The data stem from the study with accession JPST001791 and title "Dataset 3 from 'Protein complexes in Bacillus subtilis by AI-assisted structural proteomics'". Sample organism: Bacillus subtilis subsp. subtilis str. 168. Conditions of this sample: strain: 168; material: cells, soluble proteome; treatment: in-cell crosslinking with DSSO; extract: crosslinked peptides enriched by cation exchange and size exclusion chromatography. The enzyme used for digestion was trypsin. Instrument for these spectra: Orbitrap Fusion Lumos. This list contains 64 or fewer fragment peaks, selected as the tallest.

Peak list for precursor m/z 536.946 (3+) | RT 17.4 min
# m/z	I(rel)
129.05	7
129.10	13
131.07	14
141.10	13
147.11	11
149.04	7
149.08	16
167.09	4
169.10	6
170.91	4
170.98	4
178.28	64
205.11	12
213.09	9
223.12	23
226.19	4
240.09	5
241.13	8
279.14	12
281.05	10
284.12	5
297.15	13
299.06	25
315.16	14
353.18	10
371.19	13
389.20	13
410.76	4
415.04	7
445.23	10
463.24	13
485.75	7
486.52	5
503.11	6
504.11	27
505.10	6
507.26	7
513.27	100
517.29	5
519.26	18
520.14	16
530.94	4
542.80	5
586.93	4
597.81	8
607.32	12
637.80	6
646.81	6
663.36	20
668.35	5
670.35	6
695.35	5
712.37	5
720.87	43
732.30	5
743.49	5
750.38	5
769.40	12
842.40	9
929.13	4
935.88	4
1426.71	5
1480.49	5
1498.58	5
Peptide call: APDLELKGDHGETVK
Estimated confidence: very strong
Molecular formula: C69H113N19O25 | Monoisotopic mass: 1607.8155 Da | Intensity explained: 34% | Bond coverage: 7 of 14 | Taxon: Bacillus subtilis | Residues whose order the peaks leave open: L4-L6, G8-D9, H10-V14
Annotation:
mz,ion
129.10,y1-H2O
141.10,a2
147.11,y1
169.10,b2
284.12,b3
485.75,y9++
513.27,y14+++
530.94,p-H2O+++
597.81,y11-H2O++
663.36,y12++
670.35,y6
720.87,y13++
769.40,y14++
842.40,y8